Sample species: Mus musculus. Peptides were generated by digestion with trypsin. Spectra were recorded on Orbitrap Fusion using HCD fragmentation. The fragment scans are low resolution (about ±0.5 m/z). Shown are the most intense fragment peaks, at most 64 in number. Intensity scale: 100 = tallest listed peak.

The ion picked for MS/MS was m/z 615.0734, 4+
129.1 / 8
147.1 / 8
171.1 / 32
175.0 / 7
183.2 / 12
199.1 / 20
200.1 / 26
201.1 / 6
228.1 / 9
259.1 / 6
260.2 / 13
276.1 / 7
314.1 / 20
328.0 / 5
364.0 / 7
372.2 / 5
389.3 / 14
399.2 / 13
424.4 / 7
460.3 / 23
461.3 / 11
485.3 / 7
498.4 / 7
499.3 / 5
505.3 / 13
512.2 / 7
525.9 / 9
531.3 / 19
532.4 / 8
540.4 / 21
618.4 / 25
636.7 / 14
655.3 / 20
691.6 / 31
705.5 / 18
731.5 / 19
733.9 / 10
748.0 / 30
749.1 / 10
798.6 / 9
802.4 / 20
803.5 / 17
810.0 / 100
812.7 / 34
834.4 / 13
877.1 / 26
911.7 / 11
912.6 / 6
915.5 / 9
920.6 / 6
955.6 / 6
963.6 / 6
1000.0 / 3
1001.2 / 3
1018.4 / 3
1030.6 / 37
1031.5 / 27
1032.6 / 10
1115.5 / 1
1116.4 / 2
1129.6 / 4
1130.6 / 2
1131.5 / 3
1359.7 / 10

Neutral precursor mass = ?
Applying (m/z − 1.00728) × 4 yields 2456.264 Da.

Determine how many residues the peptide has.
It contains 21 residues.

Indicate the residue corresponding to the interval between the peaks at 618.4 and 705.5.
A difference of 87.1 is observed; it matches serine (S), residue mass 87.0.

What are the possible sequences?
QRAELEELRQQLEESSAALTR
Certainty: confident, 98%

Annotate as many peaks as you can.
y1 +R at 175.0, y2 +T at 276.1, y3 +L at 389.3, y4 +A at 460.3, y5 +A at 531.3, y6 +S at 618.4, y7 +S at 705.5, y8 +E at 834.4, y9 +E at 963.6, b4 at 485.3, b11²⁺ at 691.6, b12²⁺ +L at 748.0, b13²⁺ +E at 812.7, b14²⁺ +E at 877.1, b15²⁺ +S at 920.6, y2-NH3 at 259.1, y3-NH3 at 372.2, y5+i at 532.4